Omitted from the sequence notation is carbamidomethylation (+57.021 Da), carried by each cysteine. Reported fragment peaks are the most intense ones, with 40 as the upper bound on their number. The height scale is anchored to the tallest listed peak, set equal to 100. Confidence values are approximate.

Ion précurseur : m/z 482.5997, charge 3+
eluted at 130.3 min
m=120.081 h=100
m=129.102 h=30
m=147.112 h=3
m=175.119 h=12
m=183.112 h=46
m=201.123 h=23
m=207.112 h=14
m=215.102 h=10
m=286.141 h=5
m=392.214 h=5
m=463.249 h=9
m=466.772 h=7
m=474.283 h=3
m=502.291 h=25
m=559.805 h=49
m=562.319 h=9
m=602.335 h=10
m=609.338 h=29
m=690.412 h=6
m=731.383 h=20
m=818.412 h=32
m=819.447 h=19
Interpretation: EVVDAIEKVATGSK
P(correct): 99%
Theoretical neutral mass: 1444.7773 Da | Error: -0.0 ppm | Share of listed intensity explained: 47% | Bond coverage: 10 of 13
Peak identities:
  147.112 y1 +K
  392.214 y4 +TGS
  463.249 y5 +A
  562.319 y6 +V
  690.412 y7 +K
  819.447 y8 +E
  466.772 y9^2+ +I
  502.291 y10^2+ +A
  559.805 y11^2+ +D
  609.338 y12^2+ +V
  129.102 y1-H2O
  201.123 a2
  286.141 internal VDA

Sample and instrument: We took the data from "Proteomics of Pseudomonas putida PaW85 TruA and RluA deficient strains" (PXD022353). Sampled organism(s): Pseudomonas putida KT2440. Sample conditions: strain: PaW85 (KT2440 isogenic); material: whole cells; genotype: wild type; medium: M9 glucose + casamino acids; time: mid-log phase. Digested with trypsin. The spectra were recorded on LTQ Orbitrap XL.